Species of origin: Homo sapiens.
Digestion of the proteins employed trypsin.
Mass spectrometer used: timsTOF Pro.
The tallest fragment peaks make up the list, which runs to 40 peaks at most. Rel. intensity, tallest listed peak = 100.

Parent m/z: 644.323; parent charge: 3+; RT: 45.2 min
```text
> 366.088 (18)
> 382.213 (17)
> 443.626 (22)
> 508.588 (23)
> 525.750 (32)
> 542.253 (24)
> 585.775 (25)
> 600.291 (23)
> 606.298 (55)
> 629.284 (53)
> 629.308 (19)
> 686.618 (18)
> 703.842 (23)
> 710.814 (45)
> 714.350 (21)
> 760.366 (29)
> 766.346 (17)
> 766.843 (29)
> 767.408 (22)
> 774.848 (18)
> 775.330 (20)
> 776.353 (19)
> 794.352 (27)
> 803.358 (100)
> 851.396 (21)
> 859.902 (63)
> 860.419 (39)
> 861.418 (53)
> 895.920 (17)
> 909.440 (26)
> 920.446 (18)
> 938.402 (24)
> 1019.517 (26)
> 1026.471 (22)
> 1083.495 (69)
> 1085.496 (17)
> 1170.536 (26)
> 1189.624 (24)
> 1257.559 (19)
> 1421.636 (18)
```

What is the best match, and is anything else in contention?
IVIGQYSSGPSETNHWR (prob. 99%)

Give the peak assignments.
542.253: y9^2+ | 585.775: y10^2+ | 629.284: y11^2+ | 710.814: y12^2+ | 766.346: y13-17^2+ | 766.843: y13-17^2+ 13C | 774.848: y13^2+ | 794.352: y14-18^2+ | 803.358: y14^2+ | 851.396: y15-17^2+ | 859.902: y15^2+ | 909.440: y16^2+ | 1026.471: y8 | 1083.495: y9 | 1170.536: y10 | 1257.559: y11

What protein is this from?
Synaptotagmin-17 (SYT17, Q9BSW7), residues 425 to 441.

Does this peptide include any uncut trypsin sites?
It has none.